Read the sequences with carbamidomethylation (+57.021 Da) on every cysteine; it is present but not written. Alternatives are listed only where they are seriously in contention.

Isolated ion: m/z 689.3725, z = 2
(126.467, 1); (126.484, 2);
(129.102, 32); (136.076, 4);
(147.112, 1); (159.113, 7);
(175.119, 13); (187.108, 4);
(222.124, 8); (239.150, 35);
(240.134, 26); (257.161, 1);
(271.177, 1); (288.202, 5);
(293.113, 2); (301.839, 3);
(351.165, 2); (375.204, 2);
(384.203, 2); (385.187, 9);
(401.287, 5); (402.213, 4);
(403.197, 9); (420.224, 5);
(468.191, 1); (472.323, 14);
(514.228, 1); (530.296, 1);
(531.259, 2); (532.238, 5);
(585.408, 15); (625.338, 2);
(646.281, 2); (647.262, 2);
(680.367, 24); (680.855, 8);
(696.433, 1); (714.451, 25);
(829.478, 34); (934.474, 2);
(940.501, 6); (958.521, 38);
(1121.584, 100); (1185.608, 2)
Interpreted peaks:
136.076: imm Y
175.119: y1
239.150: b2-18
240.134: b2-17
257.161: b2
271.177: y2-17
288.202: y2
293.113: int YE
401.287: y3
402.213: b3-18
403.197: b3-17
420.224: b3
472.323: y4
531.259: b4-18
532.238: b4-17
585.408: y5
625.338: y10^2
646.281: b5-18
647.262: b5-17
680.367: parent-18^2
680.855: parent-17^2
714.451: y6
829.478: y7
940.501: y8-18
958.521: y8
1121.584: y9
1185.608: b10-18
Best candidate: QKYEDEIALLR
Match probability: 99%
Modifications: none; Elemental formula: C61H100N16O20; Calculated monoisotopic mass: 1376.7300 Da; Mass error: +0.3 ppm; Explained intensity: 83%; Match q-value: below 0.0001; Protein's organism: Sordaria macrospora; Order taken from the database: none

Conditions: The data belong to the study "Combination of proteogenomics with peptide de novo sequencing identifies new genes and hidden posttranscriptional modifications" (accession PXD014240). Sampled organism(s): Sordaria macrospora. Sample conditions: strain: R19027 (wild type); genotype: wild type; genome: PRJNA391581; material: mycelium; time: 7 days; medium: BMM liquid medium; method: trypsin digestion, pH 8. Proteins were subjected to digestion with trypsin.